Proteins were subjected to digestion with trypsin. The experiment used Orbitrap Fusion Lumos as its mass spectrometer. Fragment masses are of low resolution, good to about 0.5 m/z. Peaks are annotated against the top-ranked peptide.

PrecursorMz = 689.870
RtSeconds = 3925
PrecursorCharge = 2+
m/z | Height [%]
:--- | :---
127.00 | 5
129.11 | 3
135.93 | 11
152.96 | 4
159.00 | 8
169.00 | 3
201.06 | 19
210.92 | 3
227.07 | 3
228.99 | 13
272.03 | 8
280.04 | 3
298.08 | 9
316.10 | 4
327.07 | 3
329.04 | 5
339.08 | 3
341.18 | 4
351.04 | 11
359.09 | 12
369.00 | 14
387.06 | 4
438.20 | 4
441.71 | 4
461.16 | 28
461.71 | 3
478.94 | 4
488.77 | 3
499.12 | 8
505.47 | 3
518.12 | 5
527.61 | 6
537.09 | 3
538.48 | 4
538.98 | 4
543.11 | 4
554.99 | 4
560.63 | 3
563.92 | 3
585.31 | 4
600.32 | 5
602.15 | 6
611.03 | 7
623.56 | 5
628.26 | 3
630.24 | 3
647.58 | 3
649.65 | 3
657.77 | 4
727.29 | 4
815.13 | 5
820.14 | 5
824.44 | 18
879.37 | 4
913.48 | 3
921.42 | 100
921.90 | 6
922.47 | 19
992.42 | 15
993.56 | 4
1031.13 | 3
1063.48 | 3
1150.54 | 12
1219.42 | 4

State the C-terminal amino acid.
Arginine, symbol R.

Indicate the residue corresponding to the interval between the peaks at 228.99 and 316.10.
The separation is 87.11, consistent with serine (S) at residue mass 87.03.

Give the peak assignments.
272.03 is y2 +PR, 499.12 is y4 +QV, 628.26 is y5 +E, 727.29 is y6 +V, 824.44 is y7 +P, 921.42 is y8 +P, 461.16 is y8^2, 992.42 is y9 +A, 1063.48 is y10 +A, 1150.54 is y11 +S, 228.99 is b2 +EV, 316.10 is b3 +S, 387.06 is b4 +A, 210.92 is b2-18, 298.08 is b3-18, 369.00 is b4-18, 537.09 is b6-18, 201.06 is a2, 359.09 is a4, 993.56 is y9+i

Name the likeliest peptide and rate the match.
- EVSAAPPVEQVPR [0.99]

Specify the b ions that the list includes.
b2, b3 and b4.

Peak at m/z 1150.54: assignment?
The signal at m/z 1150.54 corresponds to y11, namely the last 11 residues (SAAPPVEQVPR), charge 1+.

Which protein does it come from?
FAD-dependent oxidoreductase (E6A55_18990, A0AAE5ZGT6), residues 19 to 31.

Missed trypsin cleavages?
Missed sites: 0.